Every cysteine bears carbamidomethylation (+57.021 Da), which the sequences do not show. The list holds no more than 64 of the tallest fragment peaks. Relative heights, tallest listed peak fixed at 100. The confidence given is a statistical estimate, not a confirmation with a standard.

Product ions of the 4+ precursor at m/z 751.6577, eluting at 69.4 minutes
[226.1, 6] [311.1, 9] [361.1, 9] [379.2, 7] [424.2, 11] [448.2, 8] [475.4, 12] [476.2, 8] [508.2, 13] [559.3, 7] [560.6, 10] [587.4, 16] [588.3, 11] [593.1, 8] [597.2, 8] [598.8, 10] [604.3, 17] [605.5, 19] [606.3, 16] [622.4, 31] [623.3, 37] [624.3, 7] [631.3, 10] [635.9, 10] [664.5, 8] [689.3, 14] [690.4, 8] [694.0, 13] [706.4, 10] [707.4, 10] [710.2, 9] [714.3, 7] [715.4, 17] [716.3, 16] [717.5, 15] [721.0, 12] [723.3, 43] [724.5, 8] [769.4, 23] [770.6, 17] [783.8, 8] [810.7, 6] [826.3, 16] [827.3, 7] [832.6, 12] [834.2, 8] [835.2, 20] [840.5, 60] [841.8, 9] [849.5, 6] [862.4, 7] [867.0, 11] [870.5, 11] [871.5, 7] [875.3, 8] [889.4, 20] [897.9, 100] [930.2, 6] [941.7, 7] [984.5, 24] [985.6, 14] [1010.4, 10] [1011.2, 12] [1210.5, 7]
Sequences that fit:
  DGERLVGVSAKRQAVINPENTFFATKR	0.99
PTMs: none; Elemental formula: C131H215N41O40; Calculated mass: 3002.6050 Da; Precursor mass error: -1.1 ppm; Intensity explained: 40%; Cleavages seen: 9 of 26; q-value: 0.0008; Taxon: Schizosaccharomyces pombe; Neutral mass: 3002.602 Da; Termini: one end was not made by the enzyme
Identified fragments: 475.4 (y4), 622.4 (y5), 769.4 (y6), 870.5 (y7), 1210.5 (y10), 849.5 (y23(3+)), 826.3 (b8), 783.8 (b15(2+)), 840.5 (b16(2+)), 560.6 (b16(3+)), 897.9 (b17(2+)), 598.8 (b17(3+)), 604.3 (y5-H2O), 631.3 (b18(3+) or y16(3+)), 984.5 (y8 or b10), 1010.4 (b19(2+) or y17(2+)), 827.3 (b8 13C), 871.5 (y7 13C)

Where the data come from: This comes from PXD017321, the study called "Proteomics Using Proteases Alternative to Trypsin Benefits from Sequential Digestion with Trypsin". The sample was obtained from Schizosaccharomyces pombe OY26. Recorded for this sample: strain: oy26; material: whole cell lysate; extract: in-gel digest with AspN. Proteins were subjected to digestion with Asp-N. Which instrument and fragmentation? LTQ Orbitrap Elite and CID. Expect fragment mass errors of up to 0.5 m/z.